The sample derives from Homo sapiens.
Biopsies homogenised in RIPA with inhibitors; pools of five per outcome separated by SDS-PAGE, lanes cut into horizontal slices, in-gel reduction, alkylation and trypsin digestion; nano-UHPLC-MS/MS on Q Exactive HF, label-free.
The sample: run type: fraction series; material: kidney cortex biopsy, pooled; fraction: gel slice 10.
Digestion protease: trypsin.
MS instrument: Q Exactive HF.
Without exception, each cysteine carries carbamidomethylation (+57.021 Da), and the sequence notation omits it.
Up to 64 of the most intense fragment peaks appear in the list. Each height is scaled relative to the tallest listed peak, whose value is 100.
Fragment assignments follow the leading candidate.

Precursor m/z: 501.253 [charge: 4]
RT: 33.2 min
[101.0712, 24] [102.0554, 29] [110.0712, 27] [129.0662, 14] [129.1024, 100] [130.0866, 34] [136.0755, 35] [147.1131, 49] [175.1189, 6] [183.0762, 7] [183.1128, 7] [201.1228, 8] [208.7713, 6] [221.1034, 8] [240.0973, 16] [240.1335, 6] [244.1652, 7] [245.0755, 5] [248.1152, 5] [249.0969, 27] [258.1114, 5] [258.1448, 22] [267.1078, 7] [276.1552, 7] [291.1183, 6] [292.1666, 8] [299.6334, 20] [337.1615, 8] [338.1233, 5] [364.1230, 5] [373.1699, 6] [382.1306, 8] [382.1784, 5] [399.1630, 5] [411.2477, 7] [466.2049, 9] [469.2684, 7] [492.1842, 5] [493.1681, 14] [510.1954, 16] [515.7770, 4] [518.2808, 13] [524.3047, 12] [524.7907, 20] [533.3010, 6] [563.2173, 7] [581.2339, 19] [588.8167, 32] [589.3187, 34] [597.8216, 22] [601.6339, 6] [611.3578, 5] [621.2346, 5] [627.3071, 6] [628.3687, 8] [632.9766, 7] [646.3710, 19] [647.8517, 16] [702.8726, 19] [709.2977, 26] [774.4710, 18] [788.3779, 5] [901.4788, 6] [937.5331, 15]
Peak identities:
y(1) +K: 147.1131
y(2) +E: 276.1552
y(4) +EL: 518.2808
y(5) +K: 646.3710
y(6) +K: 774.4710
y(7) +Y: 937.5331
y(7)++: 469.2684
y(8)++ +Q: 533.3010
y(9)++ +E: 597.8216
y(14)+++: 601.6339
b(3) +AQH: 337.1615
b(4) +E: 466.2049
b(5) +D: 581.2339
b(5)++: 291.1183
b(6) +Q: 709.2977
y(1)-H2O: 129.1024
y(1)-NH3: 130.0866
y(2)-H2O: 258.1448
y(5)-H2O: 628.3687
y(8)-NH3++: 524.7907
y(9)-H2O++: 588.8167
y(11)-NH3++: 702.8726
b(2)-NH3: 183.0762
b(5)-H2O: 563.2173
ED internal: 245.0755
HE-H2O internal: 249.0969
HE internal: 267.1078
YK internal: 292.1666
QHED internal: 510.1954
Imm-Q: 101.0712
Imm-E: 102.0554
Imm-H: 110.0712
Imm-Y: 136.0755
y(9)-H2O++ 13C: 589.3187
Assignment: AQHEDQVEQYKKELEK (prob. 0.99)
Modified residues: none
Share of listed intensity explained: 75%
Bond coverage: 13 of 15
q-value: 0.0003
Protein match: Prelamin-A/C (LMNA, P02545)
Species: Homo sapiens
Precursor neutral mass: 2000.983 Da
Order not shown by the fragments: A1-Q2, E13-L14